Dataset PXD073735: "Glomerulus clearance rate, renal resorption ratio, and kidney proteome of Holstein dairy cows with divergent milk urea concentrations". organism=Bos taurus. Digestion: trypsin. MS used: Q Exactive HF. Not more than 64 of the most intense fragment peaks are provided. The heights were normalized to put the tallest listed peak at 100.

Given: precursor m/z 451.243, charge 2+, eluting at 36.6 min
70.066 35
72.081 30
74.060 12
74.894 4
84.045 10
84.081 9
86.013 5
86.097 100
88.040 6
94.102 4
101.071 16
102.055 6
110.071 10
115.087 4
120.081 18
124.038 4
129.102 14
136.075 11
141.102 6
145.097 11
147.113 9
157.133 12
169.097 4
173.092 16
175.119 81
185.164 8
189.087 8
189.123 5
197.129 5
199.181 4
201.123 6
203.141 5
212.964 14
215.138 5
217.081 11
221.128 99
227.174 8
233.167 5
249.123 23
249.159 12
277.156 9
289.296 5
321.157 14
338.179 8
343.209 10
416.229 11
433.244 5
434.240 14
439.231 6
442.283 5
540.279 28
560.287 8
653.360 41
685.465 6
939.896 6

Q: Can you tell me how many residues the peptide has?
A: Residue count: 7.

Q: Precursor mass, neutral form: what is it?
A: Mass (neutral) 900.471 Da, computed as (m/z − 1.00728) × 2.

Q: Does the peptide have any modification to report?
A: The answer is no.

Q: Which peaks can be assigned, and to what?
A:
ion	m/z
y1	175.119
y2	338.179
y3	439.231
y4	540.279
y5	653.360
b2	249.123
y2-NH3	321.157
a1	74.060
a2	221.128
internal LT-H2O	197.129
internal LT	215.138
imm L/I	86.097
imm F	120.081
imm Y	136.075

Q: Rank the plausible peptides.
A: {"TFLTTYR": "very high"}